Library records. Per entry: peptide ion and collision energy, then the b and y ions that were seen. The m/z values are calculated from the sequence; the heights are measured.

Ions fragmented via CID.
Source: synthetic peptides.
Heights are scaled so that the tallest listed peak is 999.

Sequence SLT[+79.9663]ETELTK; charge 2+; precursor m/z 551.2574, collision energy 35
201.123 -- 320 [b2+],
248.160 -- 140 [y2+],
361.245 -- 170 [y3+],
382.137 -- 150 [b3+],
451.199 -- 40 [y7++],
490.287 -- 210 [y4+],
507.741 -- 150 [y8++],
511.180 -- 140 [b4+],
591.335 -- 519 [y5+],
612.228 -- 70 [b5+],
720.377 -- 330 [y6+],
741.270 -- 40 [b6+],
854.354 -- 50 [b7+],
901.391 -- 999 [y7+],
955.402 -- 80 [b8+]

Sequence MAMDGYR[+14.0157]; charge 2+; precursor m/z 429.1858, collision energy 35
189.135 -- 20 [y1+],
203.085 -- 340 [b2+],
328.147 -- 120 [y5++],
334.125 -- 90 [b3+],
352.198 -- 30 [y2+],
363.666 -- 10 [y6++],
409.219 -- 160 [y3+],
449.152 -- 90 [b4+],
524.246 -- 340 [y4+],
655.287 -- 999 [y5+],
669.237 -- 10 [b6+],
726.324 -- 310 [y6+]

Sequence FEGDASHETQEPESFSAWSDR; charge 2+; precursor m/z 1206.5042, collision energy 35
377.178 -- 36 [y3+],
563.257 -- 119 [y4+],
607.236 -- 24 [b6+],
634.294 -- 95 [y5+],
655.786 -- 12 [y11++],
721.326 -- 155 [y6+],
744.295 -- 131 [b7+],
834.860 -- 12 [y14++],
846.345 -- 36 [b15++],
868.395 -- 95 [y7+],
873.337 -- 238 [b8+],
903.390 -- 285 [y15++],
925.379 -- 24 [b17++],
946.906 -- 48 [y16++],
955.427 -- 262 [y8+],
974.385 -- 178 [b9+],
982.424 -- 321 [y17++],
1018.419 -- 12 [b18++],
1039.938 -- 71 [y18++],
1061.935 -- 36 [b19++],
1084.469 -- 95 [y9+],
1102.444 -- 166 [b10+],
1119.448 -- 12 [b20++],
1132.970 -- 309 [y20++],
1181.522 -- 999 [y10+],
1231.486 -- 416 [b11+],
1310.565 -- 226 [y11+],
1438.623 -- 83 [y12+],
1457.582 -- 83 [b13+],
1539.671 -- 250 [y13+],
1544.614 -- 12 [b14+],
1668.714 -- 95 [y14+],
1691.682 -- 12 [b15+],
1805.773 -- 12 [y15+]

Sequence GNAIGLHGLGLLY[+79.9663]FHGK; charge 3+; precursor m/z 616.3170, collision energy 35
243.109 -- 100 [b3+],
341.193 -- 20 [y3+],
356.193 -- 40 [b4+],
366.149 -- 20 [y5++],
413.214 -- 10 [b5+],
422.691 -- 130 [y6++],
445.746 -- 10 [b10++],
479.233 -- 30 [y7++],
488.262 -- 120 [y4+],
502.288 -- 70 [b11++],
507.744 -- 90 [y8++],
526.298 -- 10 [b6+],
558.830 -- 30 [b12++],
592.797 -- 50 [y10++],
661.326 -- 110 [y11++],
663.357 -- 20 [b7+],
680.345 -- 20 [b13++],
717.868 -- 80 [y12++],
731.291 -- 230 [y5+],
746.379 -- 999 [y13++],
753.879 -- 20 [b14++],
802.921 -- 569 [y14++],
822.408 -- 50 [b15++],
833.463 -- 50 [b9+],
838.440 -- 360 [y15++],
844.375 -- 150 [y6+],
850.919 -- 10 [b16++],
890.484 -- 30 [b10+],
957.459 -- 10 [y7+],
1003.568 -- 70 [b11+],
1014.481 -- 40 [y8+],
1184.586 -- 10 [y10+]

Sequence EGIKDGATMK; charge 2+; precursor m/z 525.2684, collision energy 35
187.071 -- 40 [b2+],
254.133 -- 50 [y5++],
272.142 -- 20 [b5++],
278.153 -- 90 [y2+],
300.155 -- 30 [b3+],
375.694 -- 170 [y7++],
379.201 -- 70 [y3+],
428.250 -- 30 [b4+],
432.236 -- 140 [y8++],
450.238 -- 20 [y4+],
452.216 -- 60 [b9++],
460.747 -- 829 [y9++],
507.260 -- 999 [y5+],
543.277 -- 80 [b5+],
622.286 -- 519 [y6+],
671.336 -- 30 [b7+],
750.381 -- 310 [y7+],
772.384 -- 60 [b8+],
863.466 -- 10 [y8+],
903.424 -- 140 [b9+],
920.487 -- 10 [y9+]

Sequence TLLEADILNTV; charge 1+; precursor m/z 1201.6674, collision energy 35
457.266 -- 20 [b4+],
528.303 -- 40 [b5+],
559.345 -- 40 [y5+],
643.330 -- 100 [b6+],
674.372 -- 30 [y6+],
745.409 -- 60 [y7+],
756.414 -- 519 [b7+],
869.498 -- 599 [b8+],
874.452 -- 30 [y8+],
983.541 -- 260 [b9+],
987.536 -- 30 [y9+],
1084.589 -- 999 [b10+]

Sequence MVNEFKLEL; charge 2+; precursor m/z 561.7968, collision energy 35
231.116 -- 250 [b2+],
261.145 -- 40 [y2+],
345.159 -- 80 [b3+],
374.229 -- 50 [y3+],
375.186 -- 20 [b6++],
431.728 -- 20 [b7++],
446.742 -- 140 [y7++],
474.202 -- 210 [b4+],
496.250 -- 569 [b8++],
502.324 -- 140 [y4+],
621.270 -- 110 [b5+],
649.392 -- 350 [y5+],
749.365 -- 70 [b6+],
778.435 -- 150 [y6+],
862.449 -- 190 [b7+],
892.477 -- 999 [y7+],
991.546 -- 480 [y8+]

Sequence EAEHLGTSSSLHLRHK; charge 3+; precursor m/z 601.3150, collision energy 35
345.712 -- 111 [y5++],
440.273 -- 55 [y3+],
467.188 -- 111 [b4+],
532.802 -- 111 [y9++],
553.357 -- 222 [y4+],
556.765 -- 111 [b11++],
580.273 -- 333 [b5+],
583.325 -- 666 [y10++],
611.836 -- 999 [y11++],
625.294 -- 55 [b12++],
668.378 -- 777 [y12++],
690.416 -- 166 [y5+],
736.908 -- 555 [y13++],
759.887 -- 166 [b14++],
801.429 -- 222 [y14++],
828.416 -- 888 [b15++]

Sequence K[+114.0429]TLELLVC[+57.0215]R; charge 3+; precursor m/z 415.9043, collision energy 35
175.119 -- 20 [y1+],
217.613 -- 150 [y3++],
274.155 -- 220 [y4++],
293.663 -- 20 [b4++],
330.697 -- 110 [y5++],
335.150 -- 280 [y2+],
344.193 -- 10 [b2+],
350.205 -- 140 [b5++],
395.218 -- 20 [y6++],
406.747 -- 959 [b6++],
434.218 -- 999 [y3+],
456.282 -- 220 [b7++],
457.277 -- 30 [b3+],
536.297 -- 20 [b8++],
547.302 -- 170 [y4+],
586.320 -- 130 [b4+],
660.386 -- 20 [y5+],
699.404 -- 360 [b5+],
812.488 -- 90 [b6+]

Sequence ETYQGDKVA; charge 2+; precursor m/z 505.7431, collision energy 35
189.123 -- 90 [y2+],
231.098 -- 50 [b2+],
309.166 -- 20 [y6++],
317.218 -- 160 [y3+],
390.698 -- 170 [y7++],
394.161 -- 60 [b3+],
411.685 -- 90 [b7++],
432.245 -- 70 [y4+],
441.222 -- 40 [y8++],
461.219 -- 999 [b8++],
489.267 -- 589 [y5+],
522.219 -- 40 [b4+],
617.325 -- 120 [y6+],
694.268 -- 70 [b6+],
780.389 -- 170 [y7+],
822.363 -- 450 [b7+],
921.431 -- 130 [b8+]

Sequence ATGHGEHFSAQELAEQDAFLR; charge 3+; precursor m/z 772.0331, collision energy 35
288.203 -- 90 [y2+],
345.651 -- 10 [b7++],
367.172 -- 20 [b4+],
375.201 -- 20 [y6++],
419.186 -- 20 [b8++],
424.194 -- 10 [b5+],
435.271 -- 170 [y3+],
439.722 -- 10 [y7++],
462.702 -- 20 [b9++],
475.241 -- 30 [y8++],
498.220 -- 60 [b10++],
506.309 -- 160 [y4+],
531.783 -- 40 [y9++],
553.237 -- 50 [b6+],
562.249 -- 130 [b11++],
596.304 -- 30 [y10++],
621.336 -- 190 [y5+],
626.771 -- 729 [b12++],
660.333 -- 70 [y11++],
683.313 -- 949 [b13++],
690.295 -- 100 [b7+],
695.852 -- 80 [y12++],
718.831 -- 999 [b14++],
749.394 -- 360 [y6+],
783.353 -- 220 [b15++],
812.902 -- 40 [y14++],
837.364 -- 60 [b8+],
847.382 -- 240 [b16++],
878.437 -- 490 [y7+],
881.431 -- 30 [y15++],
904.895 -- 130 [b17++],
924.396 -- 70 [b9+],
940.414 -- 350 [b18++],
945.953 -- 30 [y16++],
949.474 -- 599 [y8+],
974.463 -- 60 [y17++],
995.433 -- 70 [b10+],
1013.948 -- 370 [b19++],
1062.558 -- 200 [y9+],
1070.490 -- 290 [b20++],
1071.504 -- 190 [y19++],
1123.492 -- 30 [b11+],
1191.600 -- 80 [y10+],
1252.534 -- 50 [b12+],
1365.618 -- 10 [b13+]

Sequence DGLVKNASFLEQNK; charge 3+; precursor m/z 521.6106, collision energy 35
173.056 -- 130 [b2+],
259.632 -- 43 [y4++],
261.156 -- 159 [y2+],
286.140 -- 376 [b3+],
314.177 -- 29 [b6++],
316.174 -- 652 [y5++],
349.695 -- 101 [b7++],
385.208 -- 275 [b4+],
389.214 -- 927 [y3+],
393.211 -- 478 [b8++],
433.224 -- 101 [y7++],
466.745 -- 622 [b9++],
468.743 -- 29 [y8++],
513.303 -- 130 [b5+],
518.257 -- 29 [y4+],
587.809 -- 579 [b11++],
589.812 -- 565 [y10++],
627.346 -- 29 [b6+],
631.341 -- 999 [y5+],
639.346 -- 970 [y11++],
651.838 -- 203 [b12++],
695.888 -- 87 [y12++],
698.383 -- 130 [b7+],
708.859 -- 130 [b13++],
724.399 -- 43 [y13++],
778.409 -- 449 [y6+],
785.415 -- 420 [b8+],
865.441 -- 43 [y7+],
932.484 -- 652 [b9+],
1045.568 -- 29 [b10+]

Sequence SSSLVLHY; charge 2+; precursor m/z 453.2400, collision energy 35
175.071 -- 305 [b2+],
182.081 -- 222 [y1+],
262.103 -- 55 [b3+],
319.140 -- 194 [y2+],
362.703 -- 83 [b7++],
366.208 -- 166 [y6++],
375.187 -- 166 [b4+],
409.724 -- 28 [y7++],
432.224 -- 666 [y3+],
474.256 -- 250 [b5+],
531.293 -- 777 [y4+],
587.340 -- 139 [b6+],
644.377 -- 250 [y5+],
724.399 -- 389 [b7+],
731.409 -- 999 [y6+]